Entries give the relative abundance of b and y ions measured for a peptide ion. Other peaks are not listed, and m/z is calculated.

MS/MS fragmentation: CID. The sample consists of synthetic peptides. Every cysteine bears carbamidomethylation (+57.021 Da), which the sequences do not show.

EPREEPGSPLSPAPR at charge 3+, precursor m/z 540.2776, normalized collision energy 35
• 220.634 48 "y4++"
• 264.150 48 "y5++"
• 272.172 32 "y2+"
• 343.209 16 "y3+"
• 369.219 999 "y7++"
• 369.674 258 "b6++"
• 412.735 81 "y8++"
• 440.262 596 "y4+"
• 441.701 403 "b8++"
• 490.228 145 "b9++"
• 512.246 16 "b4+"
• 527.294 435 "y5+"
• 546.770 16 "b10++"
• 590.286 419 "b11++"
• 640.378 129 "y6+"
• 641.289 81 "b5+"
• 737.430 370 "y7+"
• 738.342 97 "b6+"
• 795.363 32 "b7+"
• 882.395 370 "b8+"
• 1092.532 16 "b10+"

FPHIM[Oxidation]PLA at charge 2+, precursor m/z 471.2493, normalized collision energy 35
• 300.192 170 "y3+"
• 370.183 60 "b6++"
• 382.187 20 "b3+"
• 426.725 999 "b7++"
• 447.227 20 "y4+"
• 495.271 20 "b4+"
• 642.307 210 "b5+"
• 739.360 10 "b6+"
• 852.444 20 "b7+"

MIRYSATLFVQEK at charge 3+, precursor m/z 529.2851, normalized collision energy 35
• 201.120 20 "b3++"
• 245.132 40 "b2+"
• 252.145 20 "y4++"
• 276.155 30 "y2+"
• 326.168 220 "b5++"
• 361.686 60 "b6++"
• 382.221 250 "y6++"
• 401.233 40 "b3+"
• 404.214 130 "y3+"
• 412.210 150 "b7++"
• 432.745 190 "y7++"
• 468.263 50 "y8++"
• 468.752 569 "b8++"
• 503.282 470 "y4+"
• 511.779 110 "y9++"
• 542.286 170 "b9++"
• 591.821 80 "b10++"
• 650.351 999 "y5+"
• 651.328 340 "b5+"
• 655.850 70 "b11++"
• 671.362 100 "y11++"
• 720.371 110 "b12++"
• 722.365 110 "b6+"
• 727.904 40 "y12++"
• 763.435 160 "y6+"
• 823.413 200 "b7+"
• 864.483 50 "y7+"
• 936.497 120 "b8+"
• 1083.566 10 "b9+"

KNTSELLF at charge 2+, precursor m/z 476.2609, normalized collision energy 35
• 166.086 370 "y1+"
• 279.170 100 "y2+"
• 337.179 10 "b6++"
• 344.193 10 "b3+"
• 392.254 40 "y3+"
• 393.721 220 "b7++"
• 560.267 60 "b5+"
• 608.329 10 "y5+"
• 673.352 260 "b6+"
• 786.436 999 "b7+"

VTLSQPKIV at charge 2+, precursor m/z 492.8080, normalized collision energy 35
• 201.123 290 "b2+"
• 231.170 120 "y2+"
• 314.207 20 "b3+"
• 359.265 30 "y3+"
• 377.727 110 "b7++"
• 392.750 250 "y7++"
• 401.239 130 "b4+"
• 434.269 709 "b8++"
• 443.274 90 "y8++"
• 456.318 889 "y4+"
• 529.298 370 "b5+"
• 584.377 190 "y5+"
• 626.351 20 "b6+"
• 671.409 609 "y6+"
• 754.446 380 "b7+"
• 784.493 999 "y7+"
• 867.530 569 "b8+"
• 885.540 130 "y8+"

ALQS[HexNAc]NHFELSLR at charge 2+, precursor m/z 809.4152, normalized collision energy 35
• 288.203 90 "y2+"
• 313.187 180 "b3+"
• 375.235 340 "y3+"
• 382.719 50 "y6++"
• 427.704 50 "b6++"
• 451.248 40 "y7++"
• 488.319 749 "y4+"
• 501.238 70 "b7++"
• 565.759 80 "b8++"
• 603.298 30 "b4+"
• 617.362 589 "y5+"
• 622.301 60 "b9++"
• 653.325 360 "y9++"
• 665.817 180 "b10++"
• 717.341 729 "b5+"
• 722.359 120 "b11++"
• 764.430 999 "y6+"
• 773.897 110 "y11++"
• 854.400 150 "b6+"
• 901.489 539 "y7+"
• 1001.469 330 "b7+"
• 1015.532 410 "y8+"
• 1130.511 310 "b8+"
• 1243.595 170 "b9+"
• 1305.643 180 "y9+"
• 1330.627 100 "b10+"
• 1433.702 30 "y10+"
• 1443.711 140 "b11+"